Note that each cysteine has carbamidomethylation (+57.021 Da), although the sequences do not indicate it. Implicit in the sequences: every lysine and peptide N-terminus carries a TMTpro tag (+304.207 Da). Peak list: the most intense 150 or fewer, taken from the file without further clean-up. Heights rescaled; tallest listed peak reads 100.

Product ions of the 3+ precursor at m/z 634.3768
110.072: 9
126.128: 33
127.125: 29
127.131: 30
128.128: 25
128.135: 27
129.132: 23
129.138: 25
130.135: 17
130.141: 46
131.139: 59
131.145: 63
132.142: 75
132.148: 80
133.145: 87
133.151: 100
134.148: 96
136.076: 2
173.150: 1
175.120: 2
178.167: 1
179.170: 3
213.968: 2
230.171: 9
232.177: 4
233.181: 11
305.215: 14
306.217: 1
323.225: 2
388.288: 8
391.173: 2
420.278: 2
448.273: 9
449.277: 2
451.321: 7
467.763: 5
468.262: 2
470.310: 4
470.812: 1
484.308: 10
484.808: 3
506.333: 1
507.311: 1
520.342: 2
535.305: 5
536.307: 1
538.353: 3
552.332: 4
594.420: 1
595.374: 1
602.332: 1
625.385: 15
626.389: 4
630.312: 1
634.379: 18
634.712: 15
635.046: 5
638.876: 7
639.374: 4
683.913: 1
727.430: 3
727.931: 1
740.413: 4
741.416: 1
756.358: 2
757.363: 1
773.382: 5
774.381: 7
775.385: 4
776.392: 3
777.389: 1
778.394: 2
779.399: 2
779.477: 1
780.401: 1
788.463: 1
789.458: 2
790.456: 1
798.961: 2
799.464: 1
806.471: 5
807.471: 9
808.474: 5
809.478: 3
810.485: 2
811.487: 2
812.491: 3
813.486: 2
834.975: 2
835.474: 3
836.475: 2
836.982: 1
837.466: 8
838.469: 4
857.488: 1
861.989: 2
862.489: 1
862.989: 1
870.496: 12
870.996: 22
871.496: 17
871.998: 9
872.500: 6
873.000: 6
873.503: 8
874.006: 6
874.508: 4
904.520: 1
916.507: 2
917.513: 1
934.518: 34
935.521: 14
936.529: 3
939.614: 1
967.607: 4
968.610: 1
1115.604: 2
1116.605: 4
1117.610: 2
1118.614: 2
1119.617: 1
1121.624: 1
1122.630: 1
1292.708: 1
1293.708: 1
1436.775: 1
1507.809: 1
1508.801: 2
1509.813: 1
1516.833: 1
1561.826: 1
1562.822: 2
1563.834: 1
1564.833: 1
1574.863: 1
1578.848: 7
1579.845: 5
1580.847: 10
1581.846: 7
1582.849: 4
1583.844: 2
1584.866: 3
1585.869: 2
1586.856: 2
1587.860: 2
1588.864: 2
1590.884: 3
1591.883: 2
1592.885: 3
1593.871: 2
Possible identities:
* E(+14.02)SKPPDSSK - 90%
Modifications: methylation on E1
Formula: C65[13C]21H144N14[15N]6O26
Mass error: -0.1 ppm
Matched intensity: 76%
Cleavages seen: 8 of 8
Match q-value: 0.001
Species: Bos taurus
Residues whose order the peaks leave open: none
Fragment assignments: reporter ion at 126.128, reporter ion at 127.125, reporter ion at 127.131, reporter ion at 128.128, reporter ion at 128.135, reporter ion at 129.132, reporter ion at 129.138, reporter ion at 130.135, reporter ion at 130.141, reporter ion at 131.139, reporter ion at 131.145, reporter ion at 132.142, reporter ion at 132.148, reporter ion at 133.145, reporter ion at 133.151, reporter ion at 134.148, whole tag at 305.215, whole tag iso1 at 306.217, a1 at 420.278, b1 at 448.273, b1 iso1 at 449.277, y1 at 451.321, y6^2 at 467.763, y6^2 iso1 at 468.262, b3^2 at 484.308, b3^2 iso1 at 484.808, a2 at 507.311, y2-18 at 520.342, b2 at 535.305, b2 iso1 at 536.307, y2 at 538.353, y3 at 625.385, y3 iso1 at 626.389, precursor^3 at 634.379, precursor^3 iso1 at 634.712, precursor^3 iso2 at 635.046, b6^2 at 638.876, b6^2 iso1 at 639.374, y7^2 at 683.913, y8^2 at 727.430, y8^2 iso1 at 727.931, y4 at 740.413, y4 iso1 at 741.416, y5 at 837.466, y5 iso1 at 838.469, y6-18 at 916.507, y6-18 iso1 at 917.513, y6 at 934.518, y6 iso1 at 935.521, y6 iso2 at 936.529, a3 at 939.614, b3 at 967.607, b3 iso1 at 968.610

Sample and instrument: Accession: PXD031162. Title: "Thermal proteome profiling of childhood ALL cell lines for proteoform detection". Material from Homo sapiens was analysed. Sample details: material: cells; health: childhood B cell precursor acute lymphoblastic leukemia; extract: soluble protein after heat treatment; fraction: 55. Proteins were cut into peptides with trypsin. Mass spectrometer: Q Exactive HF. Fragmentation method: HCD.